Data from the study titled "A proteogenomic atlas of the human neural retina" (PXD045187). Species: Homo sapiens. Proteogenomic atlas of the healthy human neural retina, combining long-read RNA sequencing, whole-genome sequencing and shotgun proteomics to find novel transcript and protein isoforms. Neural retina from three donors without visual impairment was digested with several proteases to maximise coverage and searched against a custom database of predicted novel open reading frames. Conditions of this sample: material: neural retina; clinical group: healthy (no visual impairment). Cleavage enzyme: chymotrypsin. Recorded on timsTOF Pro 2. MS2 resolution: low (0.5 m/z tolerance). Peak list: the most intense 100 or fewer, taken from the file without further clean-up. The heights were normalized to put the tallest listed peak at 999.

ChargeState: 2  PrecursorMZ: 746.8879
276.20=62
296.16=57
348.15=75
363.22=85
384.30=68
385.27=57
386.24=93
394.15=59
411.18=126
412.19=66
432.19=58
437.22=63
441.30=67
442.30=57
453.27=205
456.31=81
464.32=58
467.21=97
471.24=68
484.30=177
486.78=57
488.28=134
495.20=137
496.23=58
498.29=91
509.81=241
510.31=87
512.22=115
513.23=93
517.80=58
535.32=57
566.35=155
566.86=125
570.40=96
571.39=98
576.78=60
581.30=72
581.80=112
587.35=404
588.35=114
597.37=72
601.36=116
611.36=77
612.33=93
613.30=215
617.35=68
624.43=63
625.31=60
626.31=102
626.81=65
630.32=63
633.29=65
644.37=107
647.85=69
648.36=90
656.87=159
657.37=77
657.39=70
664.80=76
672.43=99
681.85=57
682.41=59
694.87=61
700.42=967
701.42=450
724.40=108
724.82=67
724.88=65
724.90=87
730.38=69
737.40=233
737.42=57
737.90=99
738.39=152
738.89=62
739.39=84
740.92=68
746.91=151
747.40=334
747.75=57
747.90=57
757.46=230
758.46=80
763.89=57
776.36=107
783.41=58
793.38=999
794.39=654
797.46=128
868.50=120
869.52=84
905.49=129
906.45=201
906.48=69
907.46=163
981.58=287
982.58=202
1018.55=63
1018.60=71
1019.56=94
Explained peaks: 296.16 [y2] | 394.15 [y3-NH3] | 411.18 [y3] | 471.24 [b4-NH3] | 488.28 [b4] | 495.20 [y4-NH3] | 496.23 [y4-NH3 isotope] | 512.22 [y4] | 570.40 [b5-NH3] | 587.35 [b5] | 588.35 [b5 isotope] | 625.31 [y5] | 672.43 [a6 or y12-H2O++] | 682.41 [b6-H2O] | 700.42 [b6] | 701.42 [b6 isotope] | 737.90 [precursor-H2O++] | 776.36 [y7-NH3] | 793.38 [y7] | 794.39 [y7 isotope] | 797.46 [b7] | 868.50 [b8] | 869.52 [b8 isotope] | 906.45 [y8] | 981.58 [b9] | 982.58 [b9 isotope]
Peptide: MKVEVLPALTDNY, probability 99%
PTMs: none
Calculated monoisotopic mass: 1491.7643 Da
Mass error: -2.1 ppm
Precursor neutral mass: 1491.761 Da
Order taken from the database: M1-E4, N12-Y13